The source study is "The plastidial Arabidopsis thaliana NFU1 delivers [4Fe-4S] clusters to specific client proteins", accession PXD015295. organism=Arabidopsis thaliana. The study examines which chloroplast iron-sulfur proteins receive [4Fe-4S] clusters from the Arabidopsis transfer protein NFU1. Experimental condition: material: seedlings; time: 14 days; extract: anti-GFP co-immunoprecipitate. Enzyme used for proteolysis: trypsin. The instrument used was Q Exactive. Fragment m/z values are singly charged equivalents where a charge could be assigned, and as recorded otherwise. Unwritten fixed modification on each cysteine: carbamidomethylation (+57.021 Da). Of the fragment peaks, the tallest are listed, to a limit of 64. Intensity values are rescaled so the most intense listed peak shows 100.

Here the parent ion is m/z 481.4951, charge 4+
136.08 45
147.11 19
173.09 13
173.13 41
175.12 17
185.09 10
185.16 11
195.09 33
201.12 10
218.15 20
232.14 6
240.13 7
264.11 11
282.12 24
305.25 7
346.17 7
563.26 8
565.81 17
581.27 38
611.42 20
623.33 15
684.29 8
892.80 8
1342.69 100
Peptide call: GHSLADPDELRDAAEKAK
Certainty: 0.90
Alternatives: none
Modified residues: none; Chemical formula: C80H131N25O30; Theoretical neutral mass: 1921.9494 Da; Matched intensity: 60%; Bond coverage: 7 of 17; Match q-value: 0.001; Precursor neutral mass: 1921.951 Da
Annotation:
mz,ion
147.11,y1
195.09,b2
201.12,y2-NH3
218.15,y2
264.11,b3-H2O
282.12,b3
563.26,b6-H2O
565.81,y10++
581.27,b6
623.33,y11++
1342.69,y12